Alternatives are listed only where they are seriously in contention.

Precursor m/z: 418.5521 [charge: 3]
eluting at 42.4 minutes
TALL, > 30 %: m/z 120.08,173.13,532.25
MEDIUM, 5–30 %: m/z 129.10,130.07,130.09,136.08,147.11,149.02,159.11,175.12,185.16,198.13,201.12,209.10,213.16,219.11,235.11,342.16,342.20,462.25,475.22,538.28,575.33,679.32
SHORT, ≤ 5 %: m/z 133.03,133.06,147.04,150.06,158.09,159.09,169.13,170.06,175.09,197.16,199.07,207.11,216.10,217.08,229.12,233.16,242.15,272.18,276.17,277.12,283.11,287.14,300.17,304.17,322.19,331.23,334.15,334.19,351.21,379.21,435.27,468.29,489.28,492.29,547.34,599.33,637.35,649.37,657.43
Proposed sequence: KFWLFGGNER [very strong, 99%]
PTMs: none
Precursor error: -0.7 ppm
Backbone bonds with an ion: 7 of 9
Organism: Mus musculus
Assigned peaks: 175.12: y_1 | 304.17: y_2 | 475.22: y_4 | 532.25: y_5 | 679.32: y_6 | 276.17: b_2 | 462.25: b_3 | 575.33: b_4 | 158.09: y_1-17 | 287.14: y_2-17 | 547.34: a_4 | 272.18: internal-WL-28 | 300.17: internal-WL | 120.08: immonium F | 159.09: immonium W

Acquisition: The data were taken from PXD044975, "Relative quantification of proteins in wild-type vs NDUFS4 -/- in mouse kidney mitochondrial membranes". Organism: Mus musculus. Recorded for this sample: material: kidney mitochondrial membranes; genotype: wild type; health: healthy; time: age 4-5 weeks. Enzyme used for proteolysis: trypsin. The mass spectrometer used was Q Exactive HF, with HCD as the fragmentation method.